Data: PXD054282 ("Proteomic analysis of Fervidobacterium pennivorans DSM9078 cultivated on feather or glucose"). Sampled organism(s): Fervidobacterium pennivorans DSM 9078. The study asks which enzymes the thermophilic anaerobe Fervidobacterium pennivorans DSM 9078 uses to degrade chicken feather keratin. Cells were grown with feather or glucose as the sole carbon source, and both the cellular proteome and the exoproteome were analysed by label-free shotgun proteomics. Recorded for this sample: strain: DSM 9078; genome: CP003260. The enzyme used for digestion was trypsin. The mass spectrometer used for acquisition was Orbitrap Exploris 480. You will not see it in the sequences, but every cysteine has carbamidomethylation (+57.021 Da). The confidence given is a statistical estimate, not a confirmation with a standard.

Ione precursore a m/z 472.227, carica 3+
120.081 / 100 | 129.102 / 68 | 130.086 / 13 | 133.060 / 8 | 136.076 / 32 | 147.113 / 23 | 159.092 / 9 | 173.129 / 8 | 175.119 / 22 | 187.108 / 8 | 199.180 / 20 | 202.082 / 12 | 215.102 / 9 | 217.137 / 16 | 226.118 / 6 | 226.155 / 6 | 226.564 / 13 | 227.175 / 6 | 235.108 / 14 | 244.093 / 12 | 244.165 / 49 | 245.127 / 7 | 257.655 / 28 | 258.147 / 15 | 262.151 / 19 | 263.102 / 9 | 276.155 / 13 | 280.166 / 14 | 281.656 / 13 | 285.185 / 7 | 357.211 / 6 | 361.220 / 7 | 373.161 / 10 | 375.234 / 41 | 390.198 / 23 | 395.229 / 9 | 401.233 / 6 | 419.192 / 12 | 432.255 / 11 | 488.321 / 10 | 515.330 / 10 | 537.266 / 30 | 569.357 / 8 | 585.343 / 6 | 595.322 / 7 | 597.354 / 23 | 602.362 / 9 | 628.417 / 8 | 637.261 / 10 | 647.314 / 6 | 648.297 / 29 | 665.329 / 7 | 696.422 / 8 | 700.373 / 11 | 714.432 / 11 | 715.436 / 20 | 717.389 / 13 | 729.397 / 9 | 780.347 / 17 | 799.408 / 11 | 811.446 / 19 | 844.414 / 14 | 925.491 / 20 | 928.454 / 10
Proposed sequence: IKDFMDQFNEK (very high)
PTMs: none | Molecular formula: C63H95N15O20S | Backbone bonds with an ion: 7 of 10 | Protein match: GTPase Der (der, H9UEJ0) | Organism: Fervidobacterium pennivorans | Stretches of unproven order: I1-D3, F4-M5
Peaks accounted for: 120.081 is imm F | 129.102 is y1-H2O+ | 130.086 is y1-NH3+ | 147.113 is y1+ | 258.147 is y2-H2O+ | 276.155 is y2+ | 357.211 is b3+ | 390.198 is y3+ | 537.266 is y4+ | 647.314 is y5-H2O+ | 648.297 is y5-NH3+ | 665.329 is y5+ | 780.347 is y6+
Looks chimeric with: MIRPVVDNIISR/3 at m/z 471.61, with 175.119 is y1+ | 262.151 is y2+ | 375.234 is y3+ | 401.233 is b3+ | 488.321 is y4+ | 597.354 is b5+ | 602.362 is y5+ | 696.422 is b6+ | 717.389 is y6+ | 811.446 is b7+ | 925.491 is b8+